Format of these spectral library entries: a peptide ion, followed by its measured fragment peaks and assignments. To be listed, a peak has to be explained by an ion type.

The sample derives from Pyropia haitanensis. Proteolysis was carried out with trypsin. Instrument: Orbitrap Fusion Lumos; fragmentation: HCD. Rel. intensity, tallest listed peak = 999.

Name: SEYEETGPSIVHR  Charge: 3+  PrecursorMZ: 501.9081
136.075	795	Y immonium
175.119	332	y1
189.087	999	a2
217.082	542	b2
259.092	93	EE internal
265.120	525	EY-CO internal
293.115	388	EY internal
312.177	362	y2
354.714	359	y6++
383.225	269	y7++
411.248	577	y3
422.155	173	EYE internal
489.268	168	y9-H2O++
498.272	92	y9++
524.332	214	y4
553.782	138	y10-H2O++
611.364	356	y5
708.420	677	y6
765.437	640	y7
866.487	494	y8
995.531	431	y9
1124.572	114	y10
Confidence: confident